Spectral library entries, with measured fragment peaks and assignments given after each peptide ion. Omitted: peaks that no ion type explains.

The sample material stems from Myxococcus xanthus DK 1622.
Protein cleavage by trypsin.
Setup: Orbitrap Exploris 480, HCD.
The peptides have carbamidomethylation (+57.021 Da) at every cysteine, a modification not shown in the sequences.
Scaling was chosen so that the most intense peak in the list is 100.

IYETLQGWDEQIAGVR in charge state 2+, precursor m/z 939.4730
BEGIN PEAKS
274.19,"2" [y2]
277.15,"25" [b2]
293.11,"7" [internal-YE]
326.17,"6" [internal-ETL-H2O]
331.21,"13" [y3]
343.20,"4" [internal-TLQ]
344.18,"3" [internal-ETL]
376.15,"9" [internal-YET-H2O]
394.16,"9" [internal-YET]
402.25,"17" [y4]
406.20,"13" [b3]
472.24,"3" [internal-ETLQ]
479.25,"4" [a4]
489.23,"19" [b4-H2O]
507.25,"18" [b4]
515.33,"6" [y5]
592.33,"7" [a5]
602.32,"8" [b5-H2O]
620.33,"7" [b5]
620.81,"2" [y11-H2O 2+]
629.81,"3" [y11 2+]
643.39,"8" [y6]
686.36,"2" [y12 2+]
730.38,"4" [b6-H2O]
748.39,"5" [b6]
772.43,"15" [y7]
787.40,"2" [b7-H2O]
805.41,"3" [b7]
887.46,"26" [y8]
930.47,"5" [parent-H2O 2+]
1073.54,"23" [y9]
1113.54,"2" [y10-NH3]
1130.56,"100" [y10]
1240.62,"7" [y11-H2O]
1241.59,"24" [y11-NH3]
1258.62,"48" [y11]
1371.70,"21" [y12]
1472.75,"19" [y13]
1583.78,"3" [y14-H2O]
1584.76,"3" [y14-NH3]
1601.79,"11" [y14]
END PEAKS
Confidence in the match: confident

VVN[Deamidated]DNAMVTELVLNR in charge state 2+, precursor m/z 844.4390
BEGIN PEAKS
289.16,"15" [y2]
345.11,"17" [internal-N[Deamidated]DN]
402.25,"41" [y3]
501.32,"25" [y4]
614.41,"23" [y5]
743.46,"21" [y6]
794.91,"21" [y14 2+]
795.41,"23" [y14 2+ 13C]
943.56,"97" [y8]
1074.60,"93" [y9]
1145.64,"36" [y10]
1259.68,"37" [y11]
1489.73,"100" [y13]
END PEAKS
Confidence in the match: probable

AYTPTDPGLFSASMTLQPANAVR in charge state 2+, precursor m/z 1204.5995
BEGIN PEAKS
268.16,"6" [internal-PGL]
296.12,"7" [internal-PTD-H2O]
314.13,"63" [internal-PTD]
336.15,"12" [b3]
345.22,"7" [y3]
415.18,"15" [internal-TPTD]
459.27,"6" [y4]
581.29,"13" [internal-PTDPGL]
627.36,"100" [y6]
631.27,"17" [b6-H2O]
649.28,"9" [b6]
755.42,"29" [y7]
868.50,"10" [y8]
880.46,"43" [y17 2+]
916.44,"15" [b9]
969.55,"27" [y9]
1028.02,"13" [y20-H2O 2+]
1028.50,"9" [y20-NH3 2+]
1037.03,"54" [y20 2+]
1037.52,"81" [y20 2+ 13C]
1087.55,"24" [y21 2+]
1187.63,"26" [y11]
1195.58,"13" [parent-H2O 2+]
1258.66,"17" [y12]
1345.68,"50" [y13]
1492.76,"43" [y14]
1605.83,"15" [y15]
1662.87,"7" [y16]
1663.88,"9" [y16 13C]
1759.93,"74" [y17]
END PEAKS
Confidence in the match: confident